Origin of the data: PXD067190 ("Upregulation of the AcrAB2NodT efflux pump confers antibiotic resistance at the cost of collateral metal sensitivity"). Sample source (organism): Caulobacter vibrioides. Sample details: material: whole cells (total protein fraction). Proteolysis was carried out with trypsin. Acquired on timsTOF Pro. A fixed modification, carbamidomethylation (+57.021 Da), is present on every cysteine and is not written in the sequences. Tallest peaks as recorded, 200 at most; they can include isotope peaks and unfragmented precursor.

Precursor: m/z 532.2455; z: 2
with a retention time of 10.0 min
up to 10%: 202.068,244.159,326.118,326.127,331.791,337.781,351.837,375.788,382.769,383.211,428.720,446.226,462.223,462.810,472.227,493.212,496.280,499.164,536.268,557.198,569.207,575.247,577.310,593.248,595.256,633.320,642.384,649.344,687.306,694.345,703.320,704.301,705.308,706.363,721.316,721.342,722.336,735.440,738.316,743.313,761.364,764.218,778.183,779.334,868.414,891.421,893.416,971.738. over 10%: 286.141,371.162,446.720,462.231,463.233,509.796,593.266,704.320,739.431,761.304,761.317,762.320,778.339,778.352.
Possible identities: {"GDIGQMTDAR": "99%"}
PTMs: none | Chemical formula: C41H70N14O17S | Monoisotopic mass: 1062.4764 Da | Precursor mass error: +0.0 ppm | Protein: SsuA/THI5-like domain-containing protein (CC_2633, Q9A536)
Explained peaks:
- 286.14: b3
- 446.23: y8^2
- 462.23: y4
- 463.23: y4 iso1
- 593.27: y5
- 703.32: b7
- 704.30: y6-NH3
- 705.31: y6-NH3 iso1
- 721.34: y6
- 761.32: y7-NH3
- 762.32: y7-NH3 iso1
- 778.35: y7
- 891.42: y8